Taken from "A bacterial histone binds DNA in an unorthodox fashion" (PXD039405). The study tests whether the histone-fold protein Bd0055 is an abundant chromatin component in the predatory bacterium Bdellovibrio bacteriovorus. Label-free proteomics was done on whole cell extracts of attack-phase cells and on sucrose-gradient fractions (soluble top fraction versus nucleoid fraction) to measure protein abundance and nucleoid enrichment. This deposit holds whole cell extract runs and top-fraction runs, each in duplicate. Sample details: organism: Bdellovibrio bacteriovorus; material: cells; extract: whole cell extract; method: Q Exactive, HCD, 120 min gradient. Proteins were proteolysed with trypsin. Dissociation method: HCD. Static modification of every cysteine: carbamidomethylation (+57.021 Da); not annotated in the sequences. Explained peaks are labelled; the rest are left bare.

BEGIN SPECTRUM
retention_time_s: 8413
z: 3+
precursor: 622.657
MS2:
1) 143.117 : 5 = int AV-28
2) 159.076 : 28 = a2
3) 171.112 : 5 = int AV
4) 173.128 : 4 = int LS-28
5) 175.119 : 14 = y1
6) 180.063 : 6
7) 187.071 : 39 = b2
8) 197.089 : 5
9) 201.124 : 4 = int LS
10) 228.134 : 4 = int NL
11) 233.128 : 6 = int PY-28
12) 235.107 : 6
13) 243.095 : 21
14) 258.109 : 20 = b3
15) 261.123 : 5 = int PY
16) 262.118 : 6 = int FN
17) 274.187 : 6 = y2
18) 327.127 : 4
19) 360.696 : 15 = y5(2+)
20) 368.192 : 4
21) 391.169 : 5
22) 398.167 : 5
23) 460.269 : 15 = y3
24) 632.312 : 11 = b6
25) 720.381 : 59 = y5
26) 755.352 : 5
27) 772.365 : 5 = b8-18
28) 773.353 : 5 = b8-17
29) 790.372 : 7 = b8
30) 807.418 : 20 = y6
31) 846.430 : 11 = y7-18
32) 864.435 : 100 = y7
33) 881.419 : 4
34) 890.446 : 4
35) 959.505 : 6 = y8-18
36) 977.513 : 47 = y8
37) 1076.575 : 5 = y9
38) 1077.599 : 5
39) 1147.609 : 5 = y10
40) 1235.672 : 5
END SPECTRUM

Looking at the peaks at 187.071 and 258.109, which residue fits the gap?
Gap 71.038: alanine (A), residue mass 71.037.

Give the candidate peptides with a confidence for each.
* DAAFNLSAVLGSPYWVR - 0.99

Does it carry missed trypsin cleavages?
Zero.

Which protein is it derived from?
Lipoprotein releasing system transmembrane protein (lolC, Q6MMY1, Bdellovibrio bacteriovorus), residues 233 to 249.

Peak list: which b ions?
b2, b3, b6 and b8.